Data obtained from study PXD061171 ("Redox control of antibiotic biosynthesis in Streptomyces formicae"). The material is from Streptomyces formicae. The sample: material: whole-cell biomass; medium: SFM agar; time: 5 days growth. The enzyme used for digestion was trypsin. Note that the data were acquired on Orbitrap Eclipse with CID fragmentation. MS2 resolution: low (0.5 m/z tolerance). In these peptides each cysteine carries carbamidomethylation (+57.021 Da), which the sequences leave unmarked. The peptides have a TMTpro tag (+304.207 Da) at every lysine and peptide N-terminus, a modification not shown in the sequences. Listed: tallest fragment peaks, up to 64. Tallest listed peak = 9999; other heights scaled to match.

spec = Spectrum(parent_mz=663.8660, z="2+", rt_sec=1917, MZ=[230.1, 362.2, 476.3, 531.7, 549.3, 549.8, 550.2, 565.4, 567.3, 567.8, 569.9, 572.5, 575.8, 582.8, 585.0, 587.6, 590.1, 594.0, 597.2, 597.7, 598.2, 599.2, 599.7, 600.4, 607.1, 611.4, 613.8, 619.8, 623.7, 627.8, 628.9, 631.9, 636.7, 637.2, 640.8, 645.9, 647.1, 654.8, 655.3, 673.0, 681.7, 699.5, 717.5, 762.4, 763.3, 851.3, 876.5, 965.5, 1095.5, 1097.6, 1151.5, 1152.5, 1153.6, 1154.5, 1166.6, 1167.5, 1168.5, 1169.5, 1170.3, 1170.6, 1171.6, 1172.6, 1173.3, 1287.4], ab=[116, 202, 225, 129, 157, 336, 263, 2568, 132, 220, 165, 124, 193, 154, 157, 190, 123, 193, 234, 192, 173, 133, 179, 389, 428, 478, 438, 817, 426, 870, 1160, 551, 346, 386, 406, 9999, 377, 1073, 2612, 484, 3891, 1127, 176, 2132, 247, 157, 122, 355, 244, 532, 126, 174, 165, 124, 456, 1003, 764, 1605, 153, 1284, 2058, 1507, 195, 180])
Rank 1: GNGNDGGK [probable, 90%]
Modifications: only the fixed ones; Elemental formula: C42[13C]14H93N13[15N]4O19; Matched intensity: 15%; From protein: D-alanyl-D-alanine carboxypeptidase (KY5_7901, A0A291QMI9); Protein positions: 130-137; Observed mass: 1325.717 Da
Assignments: 565.4 -> y(3) | 965.5 -> y(7) | 362.2 -> b(1) | 476.3 -> b(2) | 762.4 -> b(5) | 654.8 -> p-H2O 2+ | 763.3 -> b(5) isotope